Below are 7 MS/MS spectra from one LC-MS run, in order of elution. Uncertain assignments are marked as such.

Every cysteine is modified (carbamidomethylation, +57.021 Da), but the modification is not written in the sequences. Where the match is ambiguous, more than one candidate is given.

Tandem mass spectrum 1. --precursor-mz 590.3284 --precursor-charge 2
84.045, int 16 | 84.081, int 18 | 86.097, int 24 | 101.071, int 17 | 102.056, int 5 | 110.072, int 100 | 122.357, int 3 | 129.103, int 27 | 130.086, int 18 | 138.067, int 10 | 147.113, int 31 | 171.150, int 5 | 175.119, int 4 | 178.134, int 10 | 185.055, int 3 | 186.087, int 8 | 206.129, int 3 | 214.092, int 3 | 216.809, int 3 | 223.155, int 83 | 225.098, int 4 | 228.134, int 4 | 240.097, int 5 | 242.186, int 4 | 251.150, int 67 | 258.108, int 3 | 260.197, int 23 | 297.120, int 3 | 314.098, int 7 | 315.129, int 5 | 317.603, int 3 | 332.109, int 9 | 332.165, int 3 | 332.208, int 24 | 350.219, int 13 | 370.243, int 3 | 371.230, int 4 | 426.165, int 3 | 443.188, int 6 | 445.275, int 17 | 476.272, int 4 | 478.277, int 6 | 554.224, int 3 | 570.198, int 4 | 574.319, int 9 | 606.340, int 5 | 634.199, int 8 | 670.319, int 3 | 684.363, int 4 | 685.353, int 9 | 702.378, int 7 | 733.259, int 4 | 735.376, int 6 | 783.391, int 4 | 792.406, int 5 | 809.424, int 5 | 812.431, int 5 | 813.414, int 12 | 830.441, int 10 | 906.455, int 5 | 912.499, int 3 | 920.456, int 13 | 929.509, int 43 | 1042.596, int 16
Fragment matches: y1 +K at 147.113; y2 +L at 260.197; y4 +GQ at 445.275; y5 +E at 574.319; y6 +Q at 702.378; y7 +Q at 830.441; y8 +V at 929.509; y9 +L at 1042.596; b2 +HL at 251.150; b3 +V at 350.219; b4 +Q at 478.277; b5 +Q at 606.340; b6 +E at 735.376; b7 +G at 792.406; b8 +Q at 920.456; y1-H2O at 129.103; y1-NH3 at 130.086; y2-H2O at 242.186; y3-H2O at 370.243; y3-NH3 at 371.230; y6-H2O at 684.363; y6-NH3 at 685.353; y7-H2O at 812.431; y7-NH3 at 813.414; b3-H2O at 332.208; a2 at 223.155; internal-GQ at 186.087; internal-VQ at 228.134; internal-QE-H2O at 240.097; internal-QE at 258.108; internal-QEG-H2O at 297.120; internal-QEG at 315.129; internal-QQEG at 443.188; Imm-E-H2O at 84.045; Imm-K-NH3 at 84.081; Imm-L/I at 86.097; Imm-Q at 101.071; Imm-E at 102.056; Imm-H at 110.072
Match: HLVQQEGQLK
Reliability: very strong
Elemental formula: C51H86N16O16

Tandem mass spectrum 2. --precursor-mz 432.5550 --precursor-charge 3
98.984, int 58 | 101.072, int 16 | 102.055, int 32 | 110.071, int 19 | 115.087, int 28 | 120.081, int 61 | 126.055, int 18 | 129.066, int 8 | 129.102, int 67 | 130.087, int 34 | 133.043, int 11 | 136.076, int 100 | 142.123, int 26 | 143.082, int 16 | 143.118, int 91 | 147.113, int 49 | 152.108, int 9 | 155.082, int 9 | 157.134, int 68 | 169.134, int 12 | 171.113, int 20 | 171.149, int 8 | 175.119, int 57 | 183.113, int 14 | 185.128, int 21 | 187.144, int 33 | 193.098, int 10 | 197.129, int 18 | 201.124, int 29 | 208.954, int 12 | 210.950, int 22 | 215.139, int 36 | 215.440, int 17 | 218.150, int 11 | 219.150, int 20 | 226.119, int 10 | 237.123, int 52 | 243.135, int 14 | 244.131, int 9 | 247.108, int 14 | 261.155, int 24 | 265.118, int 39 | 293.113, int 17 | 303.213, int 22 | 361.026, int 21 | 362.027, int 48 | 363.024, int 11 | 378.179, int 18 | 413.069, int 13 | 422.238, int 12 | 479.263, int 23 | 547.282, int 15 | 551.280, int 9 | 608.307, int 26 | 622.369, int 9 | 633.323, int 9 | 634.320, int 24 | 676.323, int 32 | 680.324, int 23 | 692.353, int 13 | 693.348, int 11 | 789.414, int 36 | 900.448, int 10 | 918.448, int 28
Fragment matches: y1 +R at 175.119; y2 +K at 303.213; y2²⁺ at 152.108; y4 +DE at 547.282; y5 +E at 676.323; y6 +I at 789.414; y7 +E at 918.448; b2 +LT at 215.139; y7-H2O at 900.448; b2-H2O at 197.129; a2 at 187.144; Imm-E at 102.055; Imm-Y at 136.076
Match: LTYEIEDEKR
Reliability: very strong
Elemental formula: C56H90N14O21

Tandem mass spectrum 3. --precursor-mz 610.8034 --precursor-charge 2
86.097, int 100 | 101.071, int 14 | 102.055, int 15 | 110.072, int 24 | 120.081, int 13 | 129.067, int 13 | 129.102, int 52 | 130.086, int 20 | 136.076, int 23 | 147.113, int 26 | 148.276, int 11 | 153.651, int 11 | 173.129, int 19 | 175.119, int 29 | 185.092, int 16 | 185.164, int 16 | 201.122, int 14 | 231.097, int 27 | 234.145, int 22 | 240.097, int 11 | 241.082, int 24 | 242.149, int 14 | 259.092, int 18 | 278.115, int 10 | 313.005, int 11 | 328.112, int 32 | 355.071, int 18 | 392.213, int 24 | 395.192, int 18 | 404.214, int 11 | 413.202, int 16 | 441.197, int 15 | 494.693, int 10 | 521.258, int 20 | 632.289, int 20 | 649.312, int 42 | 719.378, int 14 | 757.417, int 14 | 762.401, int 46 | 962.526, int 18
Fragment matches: y1 +K at 147.113; y2 +S at 234.145; y4 +SA at 392.213; y5 +E at 521.258; y6 +Q at 649.312; y7 +I at 762.401; y9 +SL at 962.526; b2 +EE at 259.092; y1-H2O at 129.102; y1-NH3 at 130.086; y6-NH3 at 632.289; b2-H2O at 241.082; b3-H2O at 328.112; b4-H2O at 441.197; a1 at 102.055; a2 at 231.097; internal-SL-CO at 173.129; internal-SL at 201.122; internal-IQ at 242.149; Imm-L/I at 86.097; Imm-Q at 101.071
Match: EESLIQESASK
Reliability: very strong
Elemental formula: C50H85N13O22

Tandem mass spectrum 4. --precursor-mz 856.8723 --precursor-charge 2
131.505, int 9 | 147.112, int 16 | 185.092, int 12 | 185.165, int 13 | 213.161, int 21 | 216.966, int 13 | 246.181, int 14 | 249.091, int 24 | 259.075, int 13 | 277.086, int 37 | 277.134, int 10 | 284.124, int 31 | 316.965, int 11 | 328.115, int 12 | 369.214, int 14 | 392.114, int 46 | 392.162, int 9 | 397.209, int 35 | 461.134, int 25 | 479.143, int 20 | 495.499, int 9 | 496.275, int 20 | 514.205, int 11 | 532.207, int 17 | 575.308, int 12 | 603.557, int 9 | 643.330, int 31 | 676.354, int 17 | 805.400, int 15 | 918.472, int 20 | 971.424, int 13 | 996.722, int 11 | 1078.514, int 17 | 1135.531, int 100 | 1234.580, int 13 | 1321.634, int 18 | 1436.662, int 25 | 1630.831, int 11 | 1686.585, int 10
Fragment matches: y1 +K at 147.112; y2 +V at 246.181; y5 +AEE at 575.308; y6 +T at 676.354; y7 +E at 805.400; y8 +L at 918.472; y9 +C at 1078.514; y10 +G at 1135.531; y11 +V at 1234.580; y12 +S at 1321.634; y13 +D at 1436.662; b2 +M[Oxidation]E at 277.086; b3 +D at 392.114; b4 +S at 479.143; b2-H2O at 259.075; b3-CH4SO at 328.115; b4-H2O at 461.134; a2 at 249.091
Match: M[Oxidation]EDSVGCLETAEEVK
Reliability: very strong
Elemental formula: C68H113N17O30S2

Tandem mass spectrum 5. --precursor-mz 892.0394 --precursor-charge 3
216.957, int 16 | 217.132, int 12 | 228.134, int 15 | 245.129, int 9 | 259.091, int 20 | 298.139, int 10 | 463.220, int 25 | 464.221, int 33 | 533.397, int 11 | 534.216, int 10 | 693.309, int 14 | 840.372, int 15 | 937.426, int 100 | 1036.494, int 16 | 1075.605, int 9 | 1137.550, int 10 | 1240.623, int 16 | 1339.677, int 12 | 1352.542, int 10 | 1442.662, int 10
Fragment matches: y6 at 693.309; y7 +F at 840.372; y8 +P at 937.426; y9 +V at 1036.494; internal-PFSSD at 534.216
Match: SSTSGDTEEEEEEEVVPFSSDEQK
Reliability: weak

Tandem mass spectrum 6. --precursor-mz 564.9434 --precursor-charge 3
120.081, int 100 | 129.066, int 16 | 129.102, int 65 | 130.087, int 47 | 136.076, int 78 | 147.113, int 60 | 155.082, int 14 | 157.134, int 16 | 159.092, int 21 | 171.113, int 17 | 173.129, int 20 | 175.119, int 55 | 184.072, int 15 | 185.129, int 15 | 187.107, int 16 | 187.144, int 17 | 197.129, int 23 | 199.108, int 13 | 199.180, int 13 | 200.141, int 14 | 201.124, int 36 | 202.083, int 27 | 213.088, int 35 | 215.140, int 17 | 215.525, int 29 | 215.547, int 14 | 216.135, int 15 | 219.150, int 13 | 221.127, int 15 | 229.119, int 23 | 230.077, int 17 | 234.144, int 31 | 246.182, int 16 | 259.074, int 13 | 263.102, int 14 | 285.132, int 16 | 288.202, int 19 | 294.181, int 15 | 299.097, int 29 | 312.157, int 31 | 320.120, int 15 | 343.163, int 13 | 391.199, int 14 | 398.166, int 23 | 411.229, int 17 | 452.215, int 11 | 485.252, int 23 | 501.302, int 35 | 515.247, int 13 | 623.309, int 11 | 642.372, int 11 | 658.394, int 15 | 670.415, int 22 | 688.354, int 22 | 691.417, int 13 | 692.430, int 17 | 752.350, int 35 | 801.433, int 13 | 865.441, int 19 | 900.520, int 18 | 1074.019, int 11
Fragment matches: y1 +K at 147.113; y2 +S at 234.144; y5 +M[Oxidation]EL at 623.309; y5²⁺ at 312.157; y6 +E at 752.350; y7 +I at 865.441; b2 +ND at 230.077; b5 +SVV at 515.247; y1-H2O at 129.102; y1-NH3 at 130.087; y2-H2O at 216.135; y6-CH4SO at 688.354; y7-CH4SO at 801.433; b3-H2O at 299.097; b4-H2O at 398.166; a2 at 202.083
Match: NDSVVAGGGAIEM[Oxidation]ELSK
Reliability: strong
Elemental formula: C69H117N19O28S

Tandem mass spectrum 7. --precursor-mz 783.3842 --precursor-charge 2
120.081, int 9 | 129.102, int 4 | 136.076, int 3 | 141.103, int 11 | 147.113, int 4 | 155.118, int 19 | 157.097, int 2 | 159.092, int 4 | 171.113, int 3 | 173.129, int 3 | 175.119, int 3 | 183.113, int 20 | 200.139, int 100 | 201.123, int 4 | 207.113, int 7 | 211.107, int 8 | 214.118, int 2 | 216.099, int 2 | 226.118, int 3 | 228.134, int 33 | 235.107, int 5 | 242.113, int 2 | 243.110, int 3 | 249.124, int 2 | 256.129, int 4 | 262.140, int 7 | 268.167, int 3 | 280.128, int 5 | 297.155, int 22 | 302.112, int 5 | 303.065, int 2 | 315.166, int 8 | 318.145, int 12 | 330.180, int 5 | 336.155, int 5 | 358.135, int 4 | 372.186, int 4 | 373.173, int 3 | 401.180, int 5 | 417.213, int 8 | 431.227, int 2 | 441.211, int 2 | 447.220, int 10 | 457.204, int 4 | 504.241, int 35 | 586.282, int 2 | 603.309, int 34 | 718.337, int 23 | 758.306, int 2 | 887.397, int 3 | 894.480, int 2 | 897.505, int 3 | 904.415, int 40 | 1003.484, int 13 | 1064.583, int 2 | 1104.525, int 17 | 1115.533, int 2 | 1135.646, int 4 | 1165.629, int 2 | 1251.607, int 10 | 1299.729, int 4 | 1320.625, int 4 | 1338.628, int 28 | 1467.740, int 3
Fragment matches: y1 +K at 147.113; y2 +D at 262.140; y4 +GQ at 447.220; y5 +G at 504.241; y6 +V at 603.309; y7 +D at 718.337; y8 +W at 904.415; y9 +V at 1003.484; y10 +T at 1104.525; y11 +F at 1251.607; y12 +S at 1338.628; b2 +NI at 228.134; b3 +S at 315.166; y1-H2O at 129.102; y3-H2O at 372.186; y3-NH3 at 373.173; y6-NH3 at 586.282; y8-NH3 at 887.397; y12-H2O at 1320.625; b2-NH3 at 211.107; b3-H2O at 297.155; a2 at 200.139; internal-VG at 157.097; internal-IS-CO at 173.129; internal-IS-H2O at 183.113; internal-IS at 201.123; internal-SF-CO at 207.113; internal-VGG at 214.118; internal-SF at 235.107; internal-GGQ at 243.110; internal-FT at 249.124; internal-WD at 302.112; internal-SFT-H2O at 318.145; internal-SFT at 336.155; internal-GGQD at 358.135; internal-VWD at 401.180; Imm-F at 120.081; Imm-W at 159.092
Match: NISFTVWDVGGQDK
Reliability: very strong
Elemental formula: C70H104N18O23

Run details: Source species: Homo sapiens. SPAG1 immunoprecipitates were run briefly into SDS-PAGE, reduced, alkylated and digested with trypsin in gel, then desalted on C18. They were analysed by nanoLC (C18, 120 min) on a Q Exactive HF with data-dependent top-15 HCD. Protein cleavage by trypsin. Mass spectrometer Q Exactive HF, fragmentation HCD.